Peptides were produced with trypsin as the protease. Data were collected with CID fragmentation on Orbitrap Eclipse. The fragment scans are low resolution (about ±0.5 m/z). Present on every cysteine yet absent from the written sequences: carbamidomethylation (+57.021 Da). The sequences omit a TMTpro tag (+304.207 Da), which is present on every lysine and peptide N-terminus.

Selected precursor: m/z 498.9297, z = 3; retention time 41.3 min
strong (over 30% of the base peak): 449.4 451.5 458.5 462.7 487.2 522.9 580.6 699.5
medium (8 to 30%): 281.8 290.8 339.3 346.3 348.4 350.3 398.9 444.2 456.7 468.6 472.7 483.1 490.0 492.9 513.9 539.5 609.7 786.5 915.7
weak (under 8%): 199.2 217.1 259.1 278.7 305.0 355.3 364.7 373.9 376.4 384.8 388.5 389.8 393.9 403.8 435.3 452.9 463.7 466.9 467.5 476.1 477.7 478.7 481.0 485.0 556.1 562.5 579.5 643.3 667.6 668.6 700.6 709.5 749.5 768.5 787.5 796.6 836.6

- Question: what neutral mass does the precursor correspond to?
  The neutral mass is 1493.767 Da, from (m/z − 1.00728) × 3.

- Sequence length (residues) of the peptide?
  The peptide is 7 residues long.

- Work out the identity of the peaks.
  451.5: y1 +K | 580.6: y2 +E | 290.8: y2 2+ | 709.5: y3 +E | 796.6: y4 +S | 398.9: y4 2+ | 376.4: b1 +A | 539.5: b2 +Y | 699.5: b3 +C | 350.3: b3 2+ | 786.5: b4 +S | 393.9: b4 2+ | 915.7: b5 +E | 458.5: b5 2+ | 522.9: b6 2+ +E | 562.5: y2-H2O | 768.5: b4-H2O | 449.4: b5-H2O 2+ | 513.9: b6-H2O 2+ | 348.4: a1 | 700.6: b3 13C | 787.5: b4 13C

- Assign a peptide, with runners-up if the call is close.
  1. AYCSEEK (99%)